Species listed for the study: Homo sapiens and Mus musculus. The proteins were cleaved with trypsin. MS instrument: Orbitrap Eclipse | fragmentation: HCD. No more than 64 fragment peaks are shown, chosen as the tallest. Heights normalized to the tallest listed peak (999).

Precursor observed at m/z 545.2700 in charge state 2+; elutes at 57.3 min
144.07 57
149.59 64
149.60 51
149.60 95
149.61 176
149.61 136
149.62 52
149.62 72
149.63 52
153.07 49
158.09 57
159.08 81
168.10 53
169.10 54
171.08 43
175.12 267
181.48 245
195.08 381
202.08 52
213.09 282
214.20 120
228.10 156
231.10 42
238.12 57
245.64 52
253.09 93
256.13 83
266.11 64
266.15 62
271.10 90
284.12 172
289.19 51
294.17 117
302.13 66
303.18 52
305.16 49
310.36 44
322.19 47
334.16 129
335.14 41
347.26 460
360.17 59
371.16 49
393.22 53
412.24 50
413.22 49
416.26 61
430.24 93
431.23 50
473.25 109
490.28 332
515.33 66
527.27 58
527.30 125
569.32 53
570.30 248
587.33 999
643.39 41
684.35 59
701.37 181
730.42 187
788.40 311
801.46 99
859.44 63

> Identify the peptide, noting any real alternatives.
1. [Acetyl]-TSASNPPAFR 99%

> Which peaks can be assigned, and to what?
144.07: b1, 158.09: y1-NH3, 159.08: int. SA, 169.10: int. PA, 175.12: y1, 202.08: int. SN, 213.09: b2-H2O, 231.10: b2, 266.15: int. PPA, 284.12: b3-H2O, 294.17: y5 2+, 302.13: b3, 305.16: y2-NH3, 322.19: y2, 371.16: b4-H2O, 393.22: y3, 413.22: int. PPAF, 473.25: y4-NH3, 490.28: y4, 570.30: y5-NH3, 587.33: y5, 684.35: y6-NH3, 701.37: y6, 788.40: y7, 859.44: y8

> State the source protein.
Transient receptor potential cation channel subfamily V member 2 (Trpv2, Q9WTR1, Mus musculus), residues 2 to 11.

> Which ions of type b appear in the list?
b1, b2 and b3.